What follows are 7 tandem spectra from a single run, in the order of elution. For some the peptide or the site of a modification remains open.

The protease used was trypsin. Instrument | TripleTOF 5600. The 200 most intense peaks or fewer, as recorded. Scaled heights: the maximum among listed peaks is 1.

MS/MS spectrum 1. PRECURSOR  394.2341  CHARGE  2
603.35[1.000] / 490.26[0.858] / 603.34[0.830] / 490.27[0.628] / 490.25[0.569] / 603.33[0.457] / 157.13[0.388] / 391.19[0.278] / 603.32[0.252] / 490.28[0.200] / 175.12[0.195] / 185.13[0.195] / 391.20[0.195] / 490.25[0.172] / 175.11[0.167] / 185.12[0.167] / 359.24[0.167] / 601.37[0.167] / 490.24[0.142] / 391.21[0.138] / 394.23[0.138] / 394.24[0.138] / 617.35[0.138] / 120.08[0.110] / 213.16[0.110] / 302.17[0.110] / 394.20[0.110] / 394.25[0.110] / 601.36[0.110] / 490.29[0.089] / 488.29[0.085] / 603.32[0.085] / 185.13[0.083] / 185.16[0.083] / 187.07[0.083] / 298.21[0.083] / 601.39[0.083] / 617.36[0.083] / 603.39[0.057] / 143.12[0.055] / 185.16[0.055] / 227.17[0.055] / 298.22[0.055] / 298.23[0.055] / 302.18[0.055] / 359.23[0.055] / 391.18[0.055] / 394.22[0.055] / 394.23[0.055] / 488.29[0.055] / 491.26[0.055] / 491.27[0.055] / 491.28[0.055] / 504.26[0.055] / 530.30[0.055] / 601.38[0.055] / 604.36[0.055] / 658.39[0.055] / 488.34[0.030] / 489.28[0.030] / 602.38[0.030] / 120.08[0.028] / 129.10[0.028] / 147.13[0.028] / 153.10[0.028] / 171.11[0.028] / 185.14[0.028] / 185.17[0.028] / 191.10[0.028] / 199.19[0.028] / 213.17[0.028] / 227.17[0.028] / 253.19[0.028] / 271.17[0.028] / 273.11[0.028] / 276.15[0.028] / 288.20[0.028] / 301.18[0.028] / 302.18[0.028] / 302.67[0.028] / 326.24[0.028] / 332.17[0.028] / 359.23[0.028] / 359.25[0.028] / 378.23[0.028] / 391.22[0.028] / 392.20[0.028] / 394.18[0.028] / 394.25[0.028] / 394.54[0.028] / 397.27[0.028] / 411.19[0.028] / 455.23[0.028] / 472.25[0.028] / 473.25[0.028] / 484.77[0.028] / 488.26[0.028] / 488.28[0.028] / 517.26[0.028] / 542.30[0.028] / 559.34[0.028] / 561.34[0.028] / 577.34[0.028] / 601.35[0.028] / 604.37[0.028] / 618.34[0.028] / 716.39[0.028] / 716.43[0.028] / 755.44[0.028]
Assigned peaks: a2 157.13, y1 175.12, b2 185.13, b3 298.21, y5 2+ 302.18, internal LIV 326.24, y3 391.19, precursor 2+ 394.23, b4 397.27, y4-H2O 472.25, y4 490.26, y5 603.34, y6 716.43
Hits:
#1 ALIVTDR (confidence 55%)
#2 another sequence or form (confidence 45%)

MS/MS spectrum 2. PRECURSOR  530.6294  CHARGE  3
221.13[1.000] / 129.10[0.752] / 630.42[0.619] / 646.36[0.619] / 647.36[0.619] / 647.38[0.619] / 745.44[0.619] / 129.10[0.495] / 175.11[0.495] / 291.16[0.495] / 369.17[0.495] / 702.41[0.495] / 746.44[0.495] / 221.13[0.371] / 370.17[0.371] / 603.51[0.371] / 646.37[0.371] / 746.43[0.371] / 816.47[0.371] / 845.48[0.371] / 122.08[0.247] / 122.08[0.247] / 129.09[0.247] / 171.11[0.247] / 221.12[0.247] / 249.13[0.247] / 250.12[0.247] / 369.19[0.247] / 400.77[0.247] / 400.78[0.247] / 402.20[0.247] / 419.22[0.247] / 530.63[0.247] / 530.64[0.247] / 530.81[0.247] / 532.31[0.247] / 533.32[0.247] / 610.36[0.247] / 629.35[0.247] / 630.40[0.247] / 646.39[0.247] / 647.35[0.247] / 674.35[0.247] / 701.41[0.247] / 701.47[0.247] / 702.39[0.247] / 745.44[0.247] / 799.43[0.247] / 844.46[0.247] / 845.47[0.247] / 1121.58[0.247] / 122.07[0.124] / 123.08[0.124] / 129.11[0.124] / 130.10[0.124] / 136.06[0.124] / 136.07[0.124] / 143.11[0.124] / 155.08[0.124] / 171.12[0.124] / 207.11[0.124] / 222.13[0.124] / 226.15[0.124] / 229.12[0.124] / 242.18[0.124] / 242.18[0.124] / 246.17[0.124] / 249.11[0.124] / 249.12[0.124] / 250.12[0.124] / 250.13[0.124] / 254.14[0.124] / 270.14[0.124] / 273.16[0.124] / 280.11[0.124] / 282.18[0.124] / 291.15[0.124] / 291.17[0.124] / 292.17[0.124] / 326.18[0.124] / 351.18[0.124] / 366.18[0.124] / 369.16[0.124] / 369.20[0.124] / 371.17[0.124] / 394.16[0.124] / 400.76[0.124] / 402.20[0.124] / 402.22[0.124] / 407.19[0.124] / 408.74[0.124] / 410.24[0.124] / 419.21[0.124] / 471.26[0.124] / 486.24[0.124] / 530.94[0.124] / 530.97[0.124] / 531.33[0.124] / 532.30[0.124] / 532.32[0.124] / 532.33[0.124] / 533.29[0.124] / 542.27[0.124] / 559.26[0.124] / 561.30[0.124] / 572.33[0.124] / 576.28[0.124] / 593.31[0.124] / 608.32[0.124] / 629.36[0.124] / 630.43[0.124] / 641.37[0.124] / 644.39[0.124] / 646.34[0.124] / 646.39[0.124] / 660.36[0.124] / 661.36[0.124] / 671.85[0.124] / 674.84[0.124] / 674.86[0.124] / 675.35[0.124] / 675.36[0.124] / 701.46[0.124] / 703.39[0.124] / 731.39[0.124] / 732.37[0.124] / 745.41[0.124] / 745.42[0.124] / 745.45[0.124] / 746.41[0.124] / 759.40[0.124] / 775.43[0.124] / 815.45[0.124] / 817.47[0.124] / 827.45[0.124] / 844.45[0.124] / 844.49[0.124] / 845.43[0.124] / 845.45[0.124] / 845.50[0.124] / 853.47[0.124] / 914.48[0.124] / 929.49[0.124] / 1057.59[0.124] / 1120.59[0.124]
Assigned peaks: imm. Y 136.07, b2 242.18, y3-H2O 273.16, y3 291.16, y3 isotope 292.17, y4-NH3 402.20, y8 2+ 408.74, y4 419.22, y5 532.31, b6 610.36, y6 646.36, y13 2+ 674.35, y7 745.42, y8-NH3 799.43, y8 816.47, y8 isotope 817.47, b8-NH3 827.45, b8 844.46, b10 1057.59
Hits:
#1 LKPGVDYAVNLQSGK picked at isotope +1 (confidence 80%)
#2 another sequence or form (confidence 20%)

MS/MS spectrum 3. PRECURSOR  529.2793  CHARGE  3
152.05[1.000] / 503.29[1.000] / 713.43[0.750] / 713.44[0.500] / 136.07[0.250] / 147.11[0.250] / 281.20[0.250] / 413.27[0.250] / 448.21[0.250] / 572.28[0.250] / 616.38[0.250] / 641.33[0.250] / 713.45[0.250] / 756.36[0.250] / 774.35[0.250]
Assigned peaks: y1 147.11, y4 503.29, y5 616.38, y6 713.43
Hits:
#1 GHQHANLDPLGLWK (confidence 80%)
#2 another sequence or form (confidence 20%)

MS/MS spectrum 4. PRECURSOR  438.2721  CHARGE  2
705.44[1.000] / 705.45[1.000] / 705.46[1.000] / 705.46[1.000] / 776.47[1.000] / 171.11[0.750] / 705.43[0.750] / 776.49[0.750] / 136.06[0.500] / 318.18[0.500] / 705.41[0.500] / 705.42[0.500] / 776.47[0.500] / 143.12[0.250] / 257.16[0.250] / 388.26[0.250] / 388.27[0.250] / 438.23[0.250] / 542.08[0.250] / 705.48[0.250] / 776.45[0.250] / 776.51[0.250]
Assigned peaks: a2 143.12, b3 318.18, y6 705.43, y7 776.47
Hits:
#1 VAFQAVIK (confidence 70%)
#2 another sequence or form (confidence 30%)

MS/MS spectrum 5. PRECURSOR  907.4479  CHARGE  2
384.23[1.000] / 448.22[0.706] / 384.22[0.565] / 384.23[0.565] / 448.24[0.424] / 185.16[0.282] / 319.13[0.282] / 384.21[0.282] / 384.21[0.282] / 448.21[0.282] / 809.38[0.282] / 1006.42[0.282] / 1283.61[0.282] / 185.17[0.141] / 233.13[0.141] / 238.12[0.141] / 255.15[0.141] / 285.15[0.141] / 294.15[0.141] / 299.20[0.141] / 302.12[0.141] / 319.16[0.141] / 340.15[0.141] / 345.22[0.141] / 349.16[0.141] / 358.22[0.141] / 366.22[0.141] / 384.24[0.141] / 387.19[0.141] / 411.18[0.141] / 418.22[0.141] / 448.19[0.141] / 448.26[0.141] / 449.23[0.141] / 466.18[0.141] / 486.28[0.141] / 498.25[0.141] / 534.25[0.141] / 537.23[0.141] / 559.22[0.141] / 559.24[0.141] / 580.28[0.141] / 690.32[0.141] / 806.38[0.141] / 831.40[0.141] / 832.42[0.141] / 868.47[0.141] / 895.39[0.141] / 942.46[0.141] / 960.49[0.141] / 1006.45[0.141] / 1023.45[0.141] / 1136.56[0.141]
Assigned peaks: a2 185.16, y2 294.15, a3 299.20, internal PGM[Oxidation] 302.12, b4-H2O 366.22, b4 384.23, y8-NH3 2+ 411.18, y9 2+ 448.21, y4 448.22, y4 isotope 449.23, internal NGFM[Oxidation] 466.18, y9-CH4SO 831.40, y9 895.39, y10-NH3 1006.42, y10 1023.45, y11 1136.56
Hits:
#1 VINGFM[Oxidation]IQGGGFEPGM[Oxidation]K (confidence 90%)

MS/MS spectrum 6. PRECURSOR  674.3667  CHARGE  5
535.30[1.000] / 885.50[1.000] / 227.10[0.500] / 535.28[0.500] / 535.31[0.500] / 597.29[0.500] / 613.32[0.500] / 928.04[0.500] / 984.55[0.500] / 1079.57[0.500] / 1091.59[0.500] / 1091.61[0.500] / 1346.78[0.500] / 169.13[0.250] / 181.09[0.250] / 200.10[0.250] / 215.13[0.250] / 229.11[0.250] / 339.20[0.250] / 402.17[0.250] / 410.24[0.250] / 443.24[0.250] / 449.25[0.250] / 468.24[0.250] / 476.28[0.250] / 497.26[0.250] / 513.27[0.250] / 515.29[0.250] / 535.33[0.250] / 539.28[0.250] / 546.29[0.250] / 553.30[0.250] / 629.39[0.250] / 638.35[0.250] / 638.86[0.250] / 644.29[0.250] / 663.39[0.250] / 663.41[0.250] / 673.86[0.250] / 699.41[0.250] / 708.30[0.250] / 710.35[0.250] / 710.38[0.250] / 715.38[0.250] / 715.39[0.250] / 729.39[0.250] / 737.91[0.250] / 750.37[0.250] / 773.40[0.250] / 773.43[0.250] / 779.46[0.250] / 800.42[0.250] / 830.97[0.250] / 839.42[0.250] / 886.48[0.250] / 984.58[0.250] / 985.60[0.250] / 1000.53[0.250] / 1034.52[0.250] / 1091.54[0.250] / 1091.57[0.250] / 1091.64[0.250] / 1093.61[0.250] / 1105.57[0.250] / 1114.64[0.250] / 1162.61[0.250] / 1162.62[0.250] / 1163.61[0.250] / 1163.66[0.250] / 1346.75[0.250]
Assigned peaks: y5 535.30, y10 2+ 546.29, internal PTDSPV 597.29, y12 2+ 638.35, y6 663.39, b7 715.39, y14-NH3 2+ 729.39, y14 2+ 737.91, y15 2+ 773.43, b9 885.50, y18 2+ 928.04, b10 984.58, y21 2+ 1079.57, y10 1091.57, y11 1162.62, y13 1346.75
Hits:
#1 GKSDLITVAVEPTDSPVIAQALAGEELKPGPHK (confidence 90%)

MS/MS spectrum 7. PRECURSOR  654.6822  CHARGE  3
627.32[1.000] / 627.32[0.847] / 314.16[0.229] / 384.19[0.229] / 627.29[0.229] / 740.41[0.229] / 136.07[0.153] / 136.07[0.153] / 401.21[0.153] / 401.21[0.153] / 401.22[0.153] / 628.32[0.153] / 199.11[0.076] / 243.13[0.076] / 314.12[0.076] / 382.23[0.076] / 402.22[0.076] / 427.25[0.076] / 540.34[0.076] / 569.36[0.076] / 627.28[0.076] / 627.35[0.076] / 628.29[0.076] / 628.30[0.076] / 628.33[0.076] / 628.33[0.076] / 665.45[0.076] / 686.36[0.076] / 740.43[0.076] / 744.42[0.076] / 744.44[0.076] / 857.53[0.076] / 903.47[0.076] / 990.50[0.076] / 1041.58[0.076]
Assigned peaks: internal IE 243.13, y5 2+ 314.16, y3-NH3 384.19, y3 401.21, b5 540.34, y5 627.32, y6 740.41, b7 744.42, b8 857.53, y7 903.47, y8 990.50, b10-H2O 1041.58
Hits:
#1 IIELAGFLDSYIPEPER (confidence 90%)